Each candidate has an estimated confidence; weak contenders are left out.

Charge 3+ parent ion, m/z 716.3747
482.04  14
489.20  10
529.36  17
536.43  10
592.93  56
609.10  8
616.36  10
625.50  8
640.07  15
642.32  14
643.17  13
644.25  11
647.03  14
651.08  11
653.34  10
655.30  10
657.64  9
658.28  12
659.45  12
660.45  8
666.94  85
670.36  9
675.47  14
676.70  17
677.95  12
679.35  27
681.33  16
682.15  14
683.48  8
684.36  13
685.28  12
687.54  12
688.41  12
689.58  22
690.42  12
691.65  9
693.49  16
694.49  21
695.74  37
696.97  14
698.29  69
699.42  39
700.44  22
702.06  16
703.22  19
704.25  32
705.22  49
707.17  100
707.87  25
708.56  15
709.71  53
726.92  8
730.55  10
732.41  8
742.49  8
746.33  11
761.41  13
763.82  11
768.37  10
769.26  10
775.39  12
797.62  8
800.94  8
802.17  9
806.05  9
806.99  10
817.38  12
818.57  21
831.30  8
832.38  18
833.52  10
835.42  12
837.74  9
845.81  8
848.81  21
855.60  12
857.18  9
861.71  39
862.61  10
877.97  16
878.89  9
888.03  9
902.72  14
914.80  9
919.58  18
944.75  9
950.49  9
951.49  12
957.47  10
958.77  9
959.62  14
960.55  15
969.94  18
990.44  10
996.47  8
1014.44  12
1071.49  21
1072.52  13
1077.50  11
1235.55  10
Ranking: not identified

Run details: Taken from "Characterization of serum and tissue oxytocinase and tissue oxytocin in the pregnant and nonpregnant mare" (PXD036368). Biological source: Equus caballus. Proteins were subjected to digestion with trypsin. MS instrument: Orbitrap Fusion. Fragment m/z values are accurate only to about 0.5.